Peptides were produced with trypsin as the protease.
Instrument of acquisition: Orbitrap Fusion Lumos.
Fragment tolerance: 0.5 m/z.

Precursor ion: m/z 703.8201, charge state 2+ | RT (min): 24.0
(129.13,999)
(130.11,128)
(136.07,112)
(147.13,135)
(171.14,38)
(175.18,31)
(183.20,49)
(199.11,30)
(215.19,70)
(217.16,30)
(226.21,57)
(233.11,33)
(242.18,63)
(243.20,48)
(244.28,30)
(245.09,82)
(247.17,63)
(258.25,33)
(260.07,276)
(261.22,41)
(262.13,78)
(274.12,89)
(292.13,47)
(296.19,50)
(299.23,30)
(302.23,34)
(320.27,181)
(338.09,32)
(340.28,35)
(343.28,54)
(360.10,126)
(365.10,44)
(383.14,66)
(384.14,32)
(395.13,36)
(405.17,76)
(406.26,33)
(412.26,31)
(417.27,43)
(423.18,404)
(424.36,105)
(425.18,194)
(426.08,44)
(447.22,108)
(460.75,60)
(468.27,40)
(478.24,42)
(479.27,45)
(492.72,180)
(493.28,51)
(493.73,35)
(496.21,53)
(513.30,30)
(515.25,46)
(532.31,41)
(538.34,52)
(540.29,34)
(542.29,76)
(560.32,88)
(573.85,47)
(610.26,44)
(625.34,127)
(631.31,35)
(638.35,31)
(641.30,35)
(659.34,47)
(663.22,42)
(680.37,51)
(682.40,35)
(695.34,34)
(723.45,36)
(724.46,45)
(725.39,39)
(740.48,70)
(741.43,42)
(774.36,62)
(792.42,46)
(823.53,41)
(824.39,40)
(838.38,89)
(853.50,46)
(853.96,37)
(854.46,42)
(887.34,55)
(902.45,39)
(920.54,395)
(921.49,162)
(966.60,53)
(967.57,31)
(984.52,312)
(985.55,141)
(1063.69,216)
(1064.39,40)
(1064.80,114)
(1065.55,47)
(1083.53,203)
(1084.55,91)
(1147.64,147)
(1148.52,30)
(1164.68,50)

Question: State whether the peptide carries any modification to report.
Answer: Yes, the peptide is modified: oxidation on M5.

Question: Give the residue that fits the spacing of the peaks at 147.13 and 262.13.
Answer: A residue mass of 115.03, that of aspartate (D), matches the observed gap of 115.00.

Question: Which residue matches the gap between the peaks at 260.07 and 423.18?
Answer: A gap of 163.11 fits tyrosine (Y), residue mass 163.06.

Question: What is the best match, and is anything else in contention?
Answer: MKYPM[+15.9949]DSIYDK
Assignment confidence: 0.99
Lower-ranked matches: n/a

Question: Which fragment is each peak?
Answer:
ion	m/z
y1-18	129.13
b3	423.18
y8	984.52
b2	260.07
y3	425.18
y8(2+)	492.72
y9	1147.64
y8 M+1	985.55
y1	147.13
y5	625.34
Imm-Y	136.07
b3 M+1	424.36
y2-17	245.09
y2	262.13
b3-18	405.17
b2-18	242.18
y7	887.34
y4	538.34
y3 M+1	426.08
a3	395.13
y9 M+1	1148.52

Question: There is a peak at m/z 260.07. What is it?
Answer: Peak m/z 260.07 -> b2: the first 2 residues (MK), charge 1+.

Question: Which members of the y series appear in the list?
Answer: y1, y2, y3, y4, y5, y7, y8 and y9.